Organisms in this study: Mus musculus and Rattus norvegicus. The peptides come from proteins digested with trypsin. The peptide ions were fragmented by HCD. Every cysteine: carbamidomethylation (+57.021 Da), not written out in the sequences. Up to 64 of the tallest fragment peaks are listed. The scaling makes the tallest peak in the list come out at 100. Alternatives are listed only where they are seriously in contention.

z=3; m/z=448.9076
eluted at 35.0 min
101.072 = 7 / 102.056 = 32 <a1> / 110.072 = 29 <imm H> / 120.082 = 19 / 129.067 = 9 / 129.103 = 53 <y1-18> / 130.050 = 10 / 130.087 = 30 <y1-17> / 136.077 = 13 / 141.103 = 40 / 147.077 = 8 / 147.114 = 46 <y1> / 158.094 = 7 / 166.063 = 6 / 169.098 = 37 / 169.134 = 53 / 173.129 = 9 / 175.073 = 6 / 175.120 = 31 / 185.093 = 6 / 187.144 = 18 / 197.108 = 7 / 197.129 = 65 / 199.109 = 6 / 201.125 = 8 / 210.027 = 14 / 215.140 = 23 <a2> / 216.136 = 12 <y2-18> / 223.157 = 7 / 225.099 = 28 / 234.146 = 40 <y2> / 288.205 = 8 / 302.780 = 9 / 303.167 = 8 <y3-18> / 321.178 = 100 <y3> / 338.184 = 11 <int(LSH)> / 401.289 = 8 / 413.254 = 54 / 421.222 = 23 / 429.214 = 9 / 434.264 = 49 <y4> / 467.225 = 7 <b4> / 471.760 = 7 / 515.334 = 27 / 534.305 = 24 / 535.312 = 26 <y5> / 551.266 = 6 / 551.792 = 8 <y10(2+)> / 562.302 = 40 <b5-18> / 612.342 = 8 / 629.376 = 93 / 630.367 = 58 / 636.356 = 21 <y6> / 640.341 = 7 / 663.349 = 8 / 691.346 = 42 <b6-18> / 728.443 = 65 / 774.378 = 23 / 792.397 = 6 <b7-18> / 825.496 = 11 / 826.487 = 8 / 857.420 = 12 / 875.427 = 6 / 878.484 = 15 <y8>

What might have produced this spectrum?
ELSHLETTISSK
Match confidence: 99%
Further peaks fit a co-eluting peptide: APVNNLIR (2+), giving b2 = 169.098; y1 = 175.120; y2 = 288.205; y3 = 401.289; y4 = 515.334; y5 = 629.376; y6 = 728.443; y7 = 825.496